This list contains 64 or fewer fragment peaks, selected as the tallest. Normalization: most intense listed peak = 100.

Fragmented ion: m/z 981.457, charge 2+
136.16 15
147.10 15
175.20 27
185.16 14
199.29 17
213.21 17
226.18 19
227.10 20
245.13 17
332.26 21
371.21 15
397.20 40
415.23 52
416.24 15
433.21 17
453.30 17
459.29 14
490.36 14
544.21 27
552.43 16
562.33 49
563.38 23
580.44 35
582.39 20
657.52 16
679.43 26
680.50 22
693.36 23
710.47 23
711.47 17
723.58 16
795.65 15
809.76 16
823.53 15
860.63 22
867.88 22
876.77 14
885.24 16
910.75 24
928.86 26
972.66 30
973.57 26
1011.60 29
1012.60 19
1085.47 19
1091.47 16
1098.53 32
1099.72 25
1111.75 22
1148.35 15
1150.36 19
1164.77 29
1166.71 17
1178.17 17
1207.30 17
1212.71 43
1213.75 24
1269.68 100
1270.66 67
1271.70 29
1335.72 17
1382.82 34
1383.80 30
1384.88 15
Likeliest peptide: (+26.02)-M(+15.99)ASTFIGNSTSIQEMFR
P(correct): 0.90
Modifications: an acetaldehyde adduct on the N-terminus and oxidation on M1
Explained intensity: 52%
Bonds covered: 13 of 16
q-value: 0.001
Neutral mass: 1960.899 Da
Peak annotations: y1 = 175.20; y3 = 453.30; y4 = 582.39; y5 = 710.47; y6 = 823.53; y8 = 1011.60; y9 = 1098.53; y10 = 1212.71; y11 = 1269.68; y12 = 1382.82; b2 = 245.13; b3 = 332.26; b4 = 433.21; b5 = 580.44; b6 = 693.36; b4-H2O = 415.23; b5-H2O = 562.33; a5 = 552.43; precursor-H2O(2+) = 972.66; b4-H2O M+1 = 416.24; b5-H2O M+1 = 563.38; y8 M+1 = 1012.60; y9 M+1 = 1099.72; y10 M+1 = 1213.75; y11 M+1 = 1270.66; y12 M+1 = 1383.80

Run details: Sample organism: Arabidopsis thaliana. Cleavage enzyme: trypsin. Acquired on Orbitrap Fusion. MS2 resolution: low (0.5 m/z tolerance).